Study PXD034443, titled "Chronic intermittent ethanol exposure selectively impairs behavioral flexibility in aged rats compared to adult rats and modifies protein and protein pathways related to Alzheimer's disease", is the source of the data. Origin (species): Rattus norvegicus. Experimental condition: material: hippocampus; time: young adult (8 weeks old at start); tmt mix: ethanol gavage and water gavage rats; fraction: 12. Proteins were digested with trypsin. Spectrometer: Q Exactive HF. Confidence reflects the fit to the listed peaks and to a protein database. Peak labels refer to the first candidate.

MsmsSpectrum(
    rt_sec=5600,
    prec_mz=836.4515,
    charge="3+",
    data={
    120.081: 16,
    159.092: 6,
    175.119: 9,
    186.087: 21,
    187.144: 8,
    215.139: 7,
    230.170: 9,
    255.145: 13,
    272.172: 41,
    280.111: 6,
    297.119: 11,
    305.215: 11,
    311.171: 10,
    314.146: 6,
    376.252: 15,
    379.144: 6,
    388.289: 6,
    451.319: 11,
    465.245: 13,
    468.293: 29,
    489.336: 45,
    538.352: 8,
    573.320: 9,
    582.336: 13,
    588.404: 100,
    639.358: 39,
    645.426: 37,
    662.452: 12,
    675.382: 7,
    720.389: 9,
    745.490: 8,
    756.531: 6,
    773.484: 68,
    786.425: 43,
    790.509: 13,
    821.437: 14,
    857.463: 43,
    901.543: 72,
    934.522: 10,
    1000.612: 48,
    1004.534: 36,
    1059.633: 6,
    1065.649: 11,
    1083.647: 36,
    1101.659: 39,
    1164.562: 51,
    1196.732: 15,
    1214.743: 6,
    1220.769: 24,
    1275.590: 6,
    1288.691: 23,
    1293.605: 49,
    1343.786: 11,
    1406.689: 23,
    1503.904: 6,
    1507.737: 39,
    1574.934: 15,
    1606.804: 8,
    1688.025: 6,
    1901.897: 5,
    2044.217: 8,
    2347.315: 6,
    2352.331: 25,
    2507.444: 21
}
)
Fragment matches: b3 = 588.40 | b6 = 901.54 | b5 = 773.48 | y10 = 1164.56 | y11 = 1293.61 | b7 = 1000.61 | b2 = 489.34 | y7 = 786.43 | y8 = 857.46 | y2 = 272.17 | y6 = 639.36 | y13 = 1507.74 | b8 = 1101.66 | b4 = 645.43 | y9 = 1004.53 | b8-H2O = 1083.65 | y4 = 468.29 | y12 = 1406.69 | internal GQ = 186.09 | Imm-F = 120.08 | b9-H2O = 1196.73 | b1 = 376.25 | y2-NH3 = 255.15 | y5 = 582.34 | b10 = 1343.79 | intact tag = 305.22 | internal NPV = 311.17 | y1 = 175.12 | internal TL-CO = 187.14 | a5 = 745.49 | y14 = 1606.80 | internal TL = 215.14 | internal C(+57.02)FA = 379.14 | internal GQQ = 314.15 | y11-H2O = 1275.59 | b9 = 1214.74
First choice: (+304.21)-ALVGQQVTLEC(+57.02)FAFGNPVPR
Chance of being right: 0.99
Modified residues: a TMTpro tag on the N-terminus and carbamidomethylation on C11
Elemental formula: C107[13C]7H180N28[15N]2O31S
Precursor mass error: -0.0 ppm
Explained intensity: 77%
Bond coverage: 18 of 19
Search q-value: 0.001
Protein: Contactin-2 (Cntn2, P22063)
Location: 253-272
Species: Rattus norvegicus
Measured neutral mass: 2506.333 Da